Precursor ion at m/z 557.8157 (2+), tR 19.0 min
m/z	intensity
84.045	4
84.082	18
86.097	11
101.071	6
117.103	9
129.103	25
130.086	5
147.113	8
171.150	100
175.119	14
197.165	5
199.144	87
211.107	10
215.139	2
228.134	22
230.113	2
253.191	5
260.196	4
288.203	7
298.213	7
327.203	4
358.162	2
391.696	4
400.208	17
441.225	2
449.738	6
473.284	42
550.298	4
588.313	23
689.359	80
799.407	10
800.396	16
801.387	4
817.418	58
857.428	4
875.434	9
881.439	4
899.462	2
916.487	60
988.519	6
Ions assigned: y1 = 175.119, y2 = 288.203, y4 = 473.284, y5 = 588.313, y6 = 689.359, y7 = 817.418, y8 = 916.487, b2 = 199.144, b3 = 298.213, y7-H2O = 799.407, y7-NH3 = 800.396, y7-H2O^2 = 400.208, y8-NH3 = 899.462, y8-H2O^2 = 449.738, a2 = 171.150, int(VQ) = 228.134, int(QT) = 230.113, int(VVQ) = 327.203, immonium Q-NH3 = 84.045, immonium L/I = 86.097, immonium Q = 101.071
Plausible peptides:
1. VVVQTDGQLR (99%)
Modified residues: none; Intensity explained: 82%; Bond coverage: 7 of 9; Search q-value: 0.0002; Neutral mass: 1113.617 Da; Stretches of unproven order: G7-Q8

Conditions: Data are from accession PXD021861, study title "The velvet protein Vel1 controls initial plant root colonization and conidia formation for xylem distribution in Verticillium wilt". Taxonomy: Verticillium dahliae JR2. Experimental condition: strain: JR2; material: vegetative mycelium; medium: potato dextrose medium; time: 72 h growth; extract: GFP-Trap affinity pull-down eluate. Protease for the digest: trypsin. Peptides were fragmented with HCD and the spectra were recorded on Q Exactive HF.